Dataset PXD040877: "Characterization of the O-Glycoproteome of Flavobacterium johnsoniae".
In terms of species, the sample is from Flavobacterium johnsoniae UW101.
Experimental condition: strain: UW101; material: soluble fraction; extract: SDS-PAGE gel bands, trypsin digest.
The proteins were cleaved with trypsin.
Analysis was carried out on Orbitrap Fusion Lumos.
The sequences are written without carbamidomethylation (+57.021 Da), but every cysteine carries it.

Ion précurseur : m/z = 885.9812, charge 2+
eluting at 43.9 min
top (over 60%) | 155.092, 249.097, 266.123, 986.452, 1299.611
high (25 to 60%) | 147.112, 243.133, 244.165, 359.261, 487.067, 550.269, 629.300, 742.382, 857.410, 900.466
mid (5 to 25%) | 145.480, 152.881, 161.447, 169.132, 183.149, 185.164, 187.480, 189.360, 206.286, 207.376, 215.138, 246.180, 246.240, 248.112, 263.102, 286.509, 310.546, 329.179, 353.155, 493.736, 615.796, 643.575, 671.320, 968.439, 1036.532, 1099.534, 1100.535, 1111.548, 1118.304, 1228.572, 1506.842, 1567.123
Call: HQSLYLDELEALLVK [99%]
PTMs: none | Calculated monoisotopic mass: 1769.9564 Da | Mass error: -4.8 ppm | Share of listed intensity explained: 57% | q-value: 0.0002 | Species: Flavobacterium johnsoniae | Measured neutral mass: 1769.948 Da | Residues whose order the peaks leave open: H1-Q2, L4-Y5
Ion assignments:
y1 +K 147.112
y2 +V 246.180
y3 +L 359.261
b2 +HQ 266.123
b3 +S 353.155
b5 +LY 629.300
b6 +L 742.382
b7 +D 857.410
b8 +E 986.452
b9 +L 1099.534
b9^2+ 550.269
b10 +E 1228.572
b11 +A 1299.611
b2-H2O 248.112
b2-NH3 249.097
b8-H2O 968.439
internal-EL-CO 215.138
internal-EL 243.133
internal-QSL 329.179
b9 13C 1100.535